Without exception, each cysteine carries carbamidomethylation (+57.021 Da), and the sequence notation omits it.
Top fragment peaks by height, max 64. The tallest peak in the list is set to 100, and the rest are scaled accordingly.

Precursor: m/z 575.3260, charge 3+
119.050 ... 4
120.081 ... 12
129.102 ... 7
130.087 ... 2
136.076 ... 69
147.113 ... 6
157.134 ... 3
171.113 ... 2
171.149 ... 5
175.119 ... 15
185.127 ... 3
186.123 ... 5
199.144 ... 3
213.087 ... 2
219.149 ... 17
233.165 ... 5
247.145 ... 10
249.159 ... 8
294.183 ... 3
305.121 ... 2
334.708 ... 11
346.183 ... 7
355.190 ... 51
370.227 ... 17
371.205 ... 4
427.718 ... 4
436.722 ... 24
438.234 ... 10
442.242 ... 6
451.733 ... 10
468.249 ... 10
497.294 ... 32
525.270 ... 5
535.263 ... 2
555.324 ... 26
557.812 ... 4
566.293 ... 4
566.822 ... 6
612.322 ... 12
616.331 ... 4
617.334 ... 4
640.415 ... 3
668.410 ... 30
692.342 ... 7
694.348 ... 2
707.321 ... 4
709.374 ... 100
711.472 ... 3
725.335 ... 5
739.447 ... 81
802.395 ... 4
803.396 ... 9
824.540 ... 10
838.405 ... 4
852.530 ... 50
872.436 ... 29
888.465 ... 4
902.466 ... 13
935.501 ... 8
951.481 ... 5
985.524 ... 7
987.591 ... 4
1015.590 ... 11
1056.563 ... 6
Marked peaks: 175.119: y1 +R | 497.294: y4 +GHK | 612.322: y5 +D | 709.374: y6 +P | 355.190: y6^2+ | 872.436: y7 +Y | 436.722: y7^2+ | 985.524: y8 +I | 1056.563: y9 +A | 371.205: b3 +RVD | 442.242: b4 +A | 555.324: b5 +I | 668.410: b6 +L | 334.708: b6^2+ | 739.447: b7 +A | 370.227: b7^2+ | 852.530: b8 +I | 1015.590: b9 +Y | 692.342: y6-17 | 346.183: y6-18^2+ | 427.718: y7-18^2+ | 120.081: b2-17^2+ | 640.415: a6 | 824.540: a8 | 157.134: internal AI-28 | 185.127: internal AI | 213.087: internal PD | 535.263: internal PDGHK | 136.076: imm. Y
Proposed peptide: RVDAILAIYPDGHKR [0.99]
Modifications: none
Calculated mass: 1722.9529 Da
Mass error: +1.9 ppm
Share of listed intensity explained: 76%
Cleavages seen: 10 of 14
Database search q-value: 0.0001
Species: Psylliodes chrysocephalus
Residues the ladder does not order: R1-D3, G12-K14

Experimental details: The sample was prepared from Psylliodes chrysocephalus. Recorded for this sample: material: whole body, adult females (pool of 4). Digestion: trypsin. Fragmentation: HCD; instrument: Q Exactive.